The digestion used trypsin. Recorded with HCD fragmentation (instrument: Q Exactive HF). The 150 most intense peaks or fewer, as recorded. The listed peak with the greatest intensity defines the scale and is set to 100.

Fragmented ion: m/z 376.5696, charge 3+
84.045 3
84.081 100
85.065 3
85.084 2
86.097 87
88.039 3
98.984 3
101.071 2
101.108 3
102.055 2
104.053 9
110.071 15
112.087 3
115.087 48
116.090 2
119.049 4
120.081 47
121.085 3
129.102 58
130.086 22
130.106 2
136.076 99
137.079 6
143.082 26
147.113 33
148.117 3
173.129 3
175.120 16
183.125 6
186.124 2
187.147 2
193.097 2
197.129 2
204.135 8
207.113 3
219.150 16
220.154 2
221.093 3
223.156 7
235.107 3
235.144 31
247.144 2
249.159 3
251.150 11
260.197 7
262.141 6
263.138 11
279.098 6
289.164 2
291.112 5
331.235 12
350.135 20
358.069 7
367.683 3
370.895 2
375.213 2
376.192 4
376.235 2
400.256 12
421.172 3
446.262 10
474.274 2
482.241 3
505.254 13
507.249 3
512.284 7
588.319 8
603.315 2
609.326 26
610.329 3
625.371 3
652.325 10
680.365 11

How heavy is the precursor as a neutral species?
Using (m/z − 1.00728) × 3, the mass is 1126.687 Da.

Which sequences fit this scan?
KKFVIHIDK (0.95)

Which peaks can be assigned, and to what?
84.081 Imm-K-NH3, 85.084 Imm-K-NH3 iso1, 86.097 Imm-L/I, 88.039 Imm-D, 101.108 a1, 110.071 Imm-H, 120.081 Imm-F, 121.085 Imm-F iso1, 129.102 b2++, 130.086 y1-NH3, 147.113 y1, 148.117 y1 iso1, 262.141 y2, 370.895 prec-NH3+++, 512.284 y4, 625.371 y5